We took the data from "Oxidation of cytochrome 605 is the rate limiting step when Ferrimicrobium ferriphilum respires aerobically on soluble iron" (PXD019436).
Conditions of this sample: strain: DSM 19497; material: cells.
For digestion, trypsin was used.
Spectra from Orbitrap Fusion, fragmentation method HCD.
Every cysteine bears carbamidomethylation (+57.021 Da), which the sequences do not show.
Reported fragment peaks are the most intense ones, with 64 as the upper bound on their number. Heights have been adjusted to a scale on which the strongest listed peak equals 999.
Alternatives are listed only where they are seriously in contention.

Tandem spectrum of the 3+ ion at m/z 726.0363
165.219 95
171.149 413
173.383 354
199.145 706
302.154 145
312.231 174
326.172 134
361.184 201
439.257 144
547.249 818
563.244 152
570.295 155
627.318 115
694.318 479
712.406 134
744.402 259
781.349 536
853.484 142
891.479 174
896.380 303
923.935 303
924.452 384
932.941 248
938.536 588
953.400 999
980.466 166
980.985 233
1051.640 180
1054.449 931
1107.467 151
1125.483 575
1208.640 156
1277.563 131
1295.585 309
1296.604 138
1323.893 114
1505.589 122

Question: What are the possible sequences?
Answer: VVLPLDIMGLATGDSFGEGER
Certainty: near certain

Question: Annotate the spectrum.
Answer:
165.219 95 unassigned
171.149 413 a2
173.383 354 unassigned
199.145 706 b2
302.154 145 IMG internal
312.231 174 b3
326.172 134 PLD internal
361.184 201 y3
439.257 144 LPLD internal
547.249 818 y5
563.244 152 y11²⁺
570.295 155 PLDIM internal
627.318 115 PLDIMG internal
694.318 479 y6
712.406 134 unassigned
744.402 259 unassigned
781.349 536 y7
853.484 142 unassigned
891.479 174 unassigned
896.380 303 y8
923.935 303 y18-H2O²⁺
924.452 384 unassigned
932.941 248 y18²⁺
938.536 588 b9
953.400 999 y9
980.466 166 unassigned
980.985 233 y19-NH3²⁺
1051.640 180 unassigned
1054.449 931 y10
1107.467 151 y11-H2O
1125.483 575 y11
1208.640 156 unassigned
1277.563 131 y13-H2O
1295.585 309 y13
1296.604 138 unassigned
1323.893 114 unassigned
1505.589 122 unassigned